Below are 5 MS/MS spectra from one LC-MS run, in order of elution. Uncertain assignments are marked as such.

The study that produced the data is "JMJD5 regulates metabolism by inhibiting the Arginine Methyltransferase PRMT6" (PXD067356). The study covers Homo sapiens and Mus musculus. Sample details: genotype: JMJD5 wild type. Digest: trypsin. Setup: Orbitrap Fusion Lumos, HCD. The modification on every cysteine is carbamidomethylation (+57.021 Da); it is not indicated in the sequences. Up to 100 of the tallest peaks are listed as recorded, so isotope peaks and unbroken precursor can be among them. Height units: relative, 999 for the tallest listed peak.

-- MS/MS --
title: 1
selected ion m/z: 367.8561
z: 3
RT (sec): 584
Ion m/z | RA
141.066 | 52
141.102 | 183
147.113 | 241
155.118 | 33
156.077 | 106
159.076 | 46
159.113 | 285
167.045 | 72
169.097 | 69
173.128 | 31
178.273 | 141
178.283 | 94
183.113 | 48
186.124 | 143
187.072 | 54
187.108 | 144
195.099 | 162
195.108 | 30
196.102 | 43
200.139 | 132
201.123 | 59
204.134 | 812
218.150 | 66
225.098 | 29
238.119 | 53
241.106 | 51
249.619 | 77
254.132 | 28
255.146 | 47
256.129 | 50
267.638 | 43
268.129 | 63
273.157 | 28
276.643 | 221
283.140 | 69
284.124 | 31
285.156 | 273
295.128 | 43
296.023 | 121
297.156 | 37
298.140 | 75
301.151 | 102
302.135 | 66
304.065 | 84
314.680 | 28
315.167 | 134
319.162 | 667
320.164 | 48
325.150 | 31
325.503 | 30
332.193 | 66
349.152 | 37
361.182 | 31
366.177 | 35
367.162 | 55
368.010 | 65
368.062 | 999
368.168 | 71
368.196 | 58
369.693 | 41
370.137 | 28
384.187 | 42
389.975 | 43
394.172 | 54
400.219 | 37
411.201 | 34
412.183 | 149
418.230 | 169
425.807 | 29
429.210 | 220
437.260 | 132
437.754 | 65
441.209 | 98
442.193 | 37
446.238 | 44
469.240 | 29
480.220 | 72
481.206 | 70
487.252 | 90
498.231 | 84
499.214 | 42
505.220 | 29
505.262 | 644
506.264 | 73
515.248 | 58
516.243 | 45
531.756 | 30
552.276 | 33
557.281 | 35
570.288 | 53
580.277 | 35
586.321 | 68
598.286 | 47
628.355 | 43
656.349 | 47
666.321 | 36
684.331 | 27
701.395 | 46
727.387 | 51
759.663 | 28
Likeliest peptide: KGENS[-18.0106]VSVDGK 80% / KGENSVS[-18.0106]VDGK 5%
The fragments leave the site open.
Protein: AP-3 complex subunit delta-1 (AP3D1, O14617)
Annotated peaks under the best match: 204.134 y2, 319.162 y3, 505.262 y5, 147.113 y1, 429.210 b4, 418.230 y4, 412.183 b4-NH3, 187.108 y2-NH3, 186.124 b2, 315.167 b3, 301.151 y3-H2O, 487.252 y5-H2O, 498.231 b5, 249.619 b5^2, 298.140 b3-NH3, 506.264 y5 iso1, 480.220 b5-H2O, 481.206 b5-NH3, 169.097 b2-NH3, 283.140 int NS[-18.0106]V, 586.321 y6-H2O, 302.135 y3-NH3, 187.072 int GE, 238.119 int S[-18.0106]VS-H2O, 241.106 b5-NH3^2, 256.129 int S[-18.0106]VS, 320.164 y3 iso1, 159.076 int GE-CO, 400.219 y4-H2O, 297.156 b3-H2O, 666.321 b7-H2O, 580.277 b6-NH3, 411.201 b4-H2O, 370.137 int GENS[-18.0106], 684.331 b7

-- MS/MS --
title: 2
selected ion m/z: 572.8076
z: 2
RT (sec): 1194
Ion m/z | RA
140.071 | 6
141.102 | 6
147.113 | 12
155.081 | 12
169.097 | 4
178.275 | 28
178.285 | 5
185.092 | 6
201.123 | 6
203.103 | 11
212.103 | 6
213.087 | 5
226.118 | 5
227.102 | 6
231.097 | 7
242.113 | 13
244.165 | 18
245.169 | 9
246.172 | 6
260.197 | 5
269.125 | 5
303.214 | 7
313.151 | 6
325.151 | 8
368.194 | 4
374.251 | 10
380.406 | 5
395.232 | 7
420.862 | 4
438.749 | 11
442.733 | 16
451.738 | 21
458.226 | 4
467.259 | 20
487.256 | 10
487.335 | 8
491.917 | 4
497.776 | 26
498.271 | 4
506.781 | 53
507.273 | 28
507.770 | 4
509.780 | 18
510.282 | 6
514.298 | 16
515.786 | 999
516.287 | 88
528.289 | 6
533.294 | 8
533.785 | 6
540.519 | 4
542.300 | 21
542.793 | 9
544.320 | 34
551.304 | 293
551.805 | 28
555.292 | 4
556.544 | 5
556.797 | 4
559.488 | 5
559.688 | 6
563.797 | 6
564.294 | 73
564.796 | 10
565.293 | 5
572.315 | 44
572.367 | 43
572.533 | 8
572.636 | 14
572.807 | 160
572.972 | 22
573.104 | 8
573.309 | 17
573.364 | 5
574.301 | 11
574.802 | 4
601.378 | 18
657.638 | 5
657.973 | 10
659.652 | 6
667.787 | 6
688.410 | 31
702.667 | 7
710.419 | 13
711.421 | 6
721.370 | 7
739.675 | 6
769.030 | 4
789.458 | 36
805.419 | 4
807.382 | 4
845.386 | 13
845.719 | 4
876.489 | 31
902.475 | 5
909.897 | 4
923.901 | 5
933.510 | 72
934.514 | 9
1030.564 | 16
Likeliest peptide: [+43.0058]-APGSTSNLARK 90%
Monoisotopic mass: 1143.5996 Da | Explained intensity: 64% | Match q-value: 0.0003 | Protein: G2 and S phase-expressed protein 1 (GTSE1, Q9NYZ3) | Order not fixed by the main ion series: none
Annotated peaks: 515.786 y10^2, 572.807 precursor^2, 516.287 y10^2 iso1, 564.294 precursor-NH3^2, 933.510 y9, 506.781 y10-H2O^2, 789.458 y7, 688.410 y6, 876.489 y8, 507.273 y10-NH3^2, 467.259 y9^2, 601.378 y5, 573.309 precursor^2 iso1, 1030.564 y10, 242.113 int PGS, 147.113 y1, 155.081 int PG, 438.749 y8^2, 374.251 y3, 564.796 precursor-NH3^2 iso1, 934.514 y9 iso1, 487.335 y4, 303.214 y2, 395.232 y7^2, 563.797 precursor-H2O^2, 212.103 b2, 269.125 b3, 565.293 precursor-NH3^2 iso2, 507.770 y10-NH3^2 iso1

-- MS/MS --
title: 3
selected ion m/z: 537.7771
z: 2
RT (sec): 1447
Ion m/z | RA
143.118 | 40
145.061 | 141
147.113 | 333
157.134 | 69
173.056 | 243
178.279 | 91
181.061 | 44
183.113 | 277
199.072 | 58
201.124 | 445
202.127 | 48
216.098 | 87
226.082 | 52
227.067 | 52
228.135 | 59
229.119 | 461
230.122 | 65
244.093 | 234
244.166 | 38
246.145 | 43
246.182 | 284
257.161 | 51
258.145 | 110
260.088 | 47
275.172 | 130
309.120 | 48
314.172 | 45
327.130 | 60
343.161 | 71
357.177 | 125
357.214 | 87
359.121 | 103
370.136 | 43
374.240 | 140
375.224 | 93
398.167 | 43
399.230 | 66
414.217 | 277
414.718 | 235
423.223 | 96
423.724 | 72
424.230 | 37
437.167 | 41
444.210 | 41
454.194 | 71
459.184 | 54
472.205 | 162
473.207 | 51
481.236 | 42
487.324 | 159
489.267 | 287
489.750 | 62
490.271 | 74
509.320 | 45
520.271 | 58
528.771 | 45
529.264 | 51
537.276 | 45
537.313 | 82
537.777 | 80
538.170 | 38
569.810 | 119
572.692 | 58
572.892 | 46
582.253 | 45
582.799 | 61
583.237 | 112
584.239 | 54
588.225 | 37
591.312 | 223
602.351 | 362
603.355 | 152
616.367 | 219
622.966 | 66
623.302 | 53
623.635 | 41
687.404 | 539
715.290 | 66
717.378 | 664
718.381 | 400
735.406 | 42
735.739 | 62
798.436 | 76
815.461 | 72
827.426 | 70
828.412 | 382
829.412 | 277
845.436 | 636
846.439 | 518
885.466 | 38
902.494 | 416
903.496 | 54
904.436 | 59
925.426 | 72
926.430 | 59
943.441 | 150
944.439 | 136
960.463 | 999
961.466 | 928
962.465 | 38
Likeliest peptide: [+43.0058]-ESQAELVQK 90%
Monoisotopic mass: 1073.5353 Da | Explained intensity: 22% | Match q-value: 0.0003 | Order not fixed by the main ion series: none
Annotated peaks: 687.404 y6, 902.494 y8, 147.113 y1, 173.056 b1, 616.367 y5, 487.324 y4, 145.061 a1, 374.240 y3, 275.172 y2, 258.145 y2-NH3, 357.214 y3-NH3, 537.777 precursor^2, 798.436 y7-NH3, 815.461 y7, 399.230 y7-H2O^2, 903.496 y8 iso1, 459.184 b4, 257.161 y2-H2O, 529.264 precursor-NH3^2, 260.088 b2, 314.172 int AEL, 528.771 precursor-H2O^2, 370.136 b3-H2O, 885.466 y8-NH3, 244.166 y4^2, 588.225 b5

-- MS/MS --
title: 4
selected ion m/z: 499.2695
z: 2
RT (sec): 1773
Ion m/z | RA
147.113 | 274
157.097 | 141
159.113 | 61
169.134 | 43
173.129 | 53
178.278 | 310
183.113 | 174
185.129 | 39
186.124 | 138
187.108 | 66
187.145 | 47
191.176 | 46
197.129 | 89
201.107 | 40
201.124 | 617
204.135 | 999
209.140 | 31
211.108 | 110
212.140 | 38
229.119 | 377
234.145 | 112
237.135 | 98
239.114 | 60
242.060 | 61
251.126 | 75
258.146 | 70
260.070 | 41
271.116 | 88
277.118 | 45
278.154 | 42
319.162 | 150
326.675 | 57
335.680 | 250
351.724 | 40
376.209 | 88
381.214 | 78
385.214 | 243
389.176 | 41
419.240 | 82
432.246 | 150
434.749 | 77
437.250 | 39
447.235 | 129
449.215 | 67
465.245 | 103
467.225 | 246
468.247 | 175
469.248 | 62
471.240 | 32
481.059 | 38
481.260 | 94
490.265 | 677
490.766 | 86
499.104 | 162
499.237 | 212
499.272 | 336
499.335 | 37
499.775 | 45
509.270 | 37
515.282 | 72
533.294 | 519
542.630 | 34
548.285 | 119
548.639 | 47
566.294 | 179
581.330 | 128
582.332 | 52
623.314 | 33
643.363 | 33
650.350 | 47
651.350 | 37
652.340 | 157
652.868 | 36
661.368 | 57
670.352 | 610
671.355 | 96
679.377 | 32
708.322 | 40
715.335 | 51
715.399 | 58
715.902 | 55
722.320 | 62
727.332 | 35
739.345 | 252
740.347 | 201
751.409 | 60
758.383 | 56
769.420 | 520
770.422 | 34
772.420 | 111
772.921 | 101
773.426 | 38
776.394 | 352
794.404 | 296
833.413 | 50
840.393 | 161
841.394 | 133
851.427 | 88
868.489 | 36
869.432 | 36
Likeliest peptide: EVVHTLDGK 99%
Monoisotopic mass: 996.5240 Da | Explained intensity: 66% | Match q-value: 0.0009 | Order not fixed by the main ion series: none
Annotated peaks: 204.135 y2, 490.265 precursor-H2O^2, 201.124 a2, 670.352 y6, 769.420 y7, 533.294 y5, 229.119 b2, 776.394 b7-H2O, 499.272 precursor^2, 794.404 b7, 147.113 y1, 335.680 y6^2, 467.225 int HTLD, 385.214 y7^2, 566.294 b5, 652.340 y6-H2O, 432.246 y4, 319.162 y3, 186.124 y2-H2O, 447.235 b4-H2O, 548.285 b5-H2O, 211.108 b2-H2O, 465.245 b4, 237.135 int VH, 671.355 y6 iso1, 376.209 y7-H2O^2, 851.427 b8, 490.766 precursor-H2O^2 iso1, 434.749 y8^2, 515.282 y5-H2O, 258.146 y5-H2O^2, 187.108 y2-NH3, 239.114 int HT, 751.409 y7-H2O, 326.675 y6-H2O^2, 661.368 b6-H2O, 833.413 b8-H2O, 499.775 precursor^2 iso1, 437.250 a4, 868.489 y8, 770.422 y7 iso1, 679.377 b6, 209.140 int VH-CO

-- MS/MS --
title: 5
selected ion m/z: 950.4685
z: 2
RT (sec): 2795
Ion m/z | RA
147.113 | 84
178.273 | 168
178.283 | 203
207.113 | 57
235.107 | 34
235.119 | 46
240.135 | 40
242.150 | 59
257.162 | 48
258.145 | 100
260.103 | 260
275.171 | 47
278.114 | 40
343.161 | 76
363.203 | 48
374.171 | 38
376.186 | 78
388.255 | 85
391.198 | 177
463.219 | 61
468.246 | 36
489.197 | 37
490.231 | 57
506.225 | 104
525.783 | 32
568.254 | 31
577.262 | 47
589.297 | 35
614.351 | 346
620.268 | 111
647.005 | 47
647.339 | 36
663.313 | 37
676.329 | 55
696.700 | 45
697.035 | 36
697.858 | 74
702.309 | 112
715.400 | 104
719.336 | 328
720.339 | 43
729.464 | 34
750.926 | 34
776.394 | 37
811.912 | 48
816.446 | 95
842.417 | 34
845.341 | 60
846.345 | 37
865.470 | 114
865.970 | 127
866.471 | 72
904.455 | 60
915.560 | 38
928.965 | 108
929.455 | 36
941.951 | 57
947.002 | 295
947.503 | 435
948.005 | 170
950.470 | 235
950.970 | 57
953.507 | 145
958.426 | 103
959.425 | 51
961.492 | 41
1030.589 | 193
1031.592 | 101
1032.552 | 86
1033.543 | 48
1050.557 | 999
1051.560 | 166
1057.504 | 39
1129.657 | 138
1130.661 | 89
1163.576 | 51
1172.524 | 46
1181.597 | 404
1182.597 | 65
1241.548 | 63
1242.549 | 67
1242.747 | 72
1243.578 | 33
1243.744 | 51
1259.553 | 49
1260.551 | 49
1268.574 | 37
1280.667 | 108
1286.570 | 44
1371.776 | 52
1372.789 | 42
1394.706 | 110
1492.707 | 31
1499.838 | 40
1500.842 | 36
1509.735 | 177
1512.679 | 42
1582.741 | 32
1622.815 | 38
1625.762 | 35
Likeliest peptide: [+43.0058]-SFLDNVMPHTTPELQK 85%
Monoisotopic mass: 1898.9196 Da | Explained intensity: 57% | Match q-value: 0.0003 | Order not fixed by the main ion series: S1-F2, P12-E13
Annotated peaks: 1050.557 y9, 1181.597 y10, 614.351 y5, 719.336 b6, 260.103 b2-H2O, 950.470 precursor^2, 1509.735 y13, 391.198 b3, 1051.560 y9 iso1, 953.507 y8, 702.309 b6-NH3, 620.268 b5, 1394.706 y12, 1280.667 y11, 506.225 b4, 715.400 y6, 258.145 y2-NH3, 816.446 y7, 1032.552 y9-H2O, 388.255 y3, 147.113 y1, 376.186 int FLD, 343.161 int LDN, 697.858 y12^2, 1182.597 y10 iso1, 242.150 int LQ, 950.970 precursor^2 iso1, 490.231 int FLDN, 941.951 precursor-NH3^2, 257.162 y2-H2O, 811.912 y14^2, 363.203 a3, 275.171 y2, 235.119 int PH, 720.339 b6 iso1, 1512.679 b13, 278.114 b2, 1622.815 y14, 663.313 int PHTTPE, 1268.574 b11-H2O, 468.246 y8-H2O^2, 1625.762 b14, 525.783 y9^2, 1492.707 y13-NH3